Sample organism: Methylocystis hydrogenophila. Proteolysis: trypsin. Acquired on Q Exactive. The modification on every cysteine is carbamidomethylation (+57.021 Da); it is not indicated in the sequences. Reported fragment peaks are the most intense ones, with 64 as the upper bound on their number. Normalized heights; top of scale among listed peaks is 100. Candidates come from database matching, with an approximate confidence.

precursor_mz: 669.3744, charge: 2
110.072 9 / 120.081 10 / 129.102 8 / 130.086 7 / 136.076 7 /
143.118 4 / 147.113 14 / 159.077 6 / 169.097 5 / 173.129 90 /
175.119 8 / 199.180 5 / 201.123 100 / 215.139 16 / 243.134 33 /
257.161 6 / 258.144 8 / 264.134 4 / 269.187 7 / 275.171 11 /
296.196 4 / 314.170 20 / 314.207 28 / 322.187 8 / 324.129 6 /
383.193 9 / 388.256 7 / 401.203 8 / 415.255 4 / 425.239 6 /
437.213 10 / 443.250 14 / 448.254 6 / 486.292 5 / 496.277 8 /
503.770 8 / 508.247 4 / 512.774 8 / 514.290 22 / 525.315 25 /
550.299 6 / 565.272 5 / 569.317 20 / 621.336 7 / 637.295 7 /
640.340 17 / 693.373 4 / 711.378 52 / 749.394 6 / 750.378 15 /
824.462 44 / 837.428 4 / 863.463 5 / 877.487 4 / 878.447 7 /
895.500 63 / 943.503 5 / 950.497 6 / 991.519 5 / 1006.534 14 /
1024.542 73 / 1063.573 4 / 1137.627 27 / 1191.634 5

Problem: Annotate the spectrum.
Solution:
ion	m/z
y1 +K	147.113
y2 +Q	275.171
y3 +I	388.256
y4 +H	525.315
y5 +D	640.340
y6 +A	711.378
y7 +I	824.462
y8 +A	895.500
y8++	448.254
y9 +E	1024.542
y9++	512.774
y10 +I	1137.627
y10++	569.317
b2 +SL	201.123
b3 +I	314.207
b4 +E	443.250
b5 +A	514.290
b9	950.497
b10 +I	1063.573
b11 +Q	1191.634
y1-H2O	129.102
y1-NH3	130.086
y2-H2O	257.161
y2-NH3	258.144
y6-H2O	693.373
y8-H2O	877.487
y9-H2O	1006.534
y9-H2O++	503.770
b3-H2O	296.196
b4-H2O	425.239
b5-H2O	496.277
a2	173.129
a4	415.255
a5	486.292
int(IE-CO)	215.139
int(IE)	243.134
int(IEA)	314.170
int(ADH)	324.129
int(IADH)	437.213
H immonium	110.072

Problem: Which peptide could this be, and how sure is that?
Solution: SLIEAIADHIQK - 0.99

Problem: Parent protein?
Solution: Phosphopantetheine-binding protein (EHO51_09775, A0A3G8M503, Methylocystis rosea), residues 92 to 103 (other genes whose proteins hold it: 1).

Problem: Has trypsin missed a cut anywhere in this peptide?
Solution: Missed sites: 0.

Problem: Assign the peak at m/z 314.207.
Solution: The peak at m/z 314.207 comes from b3, that is, the first 3 residues (SLI), charge 1+.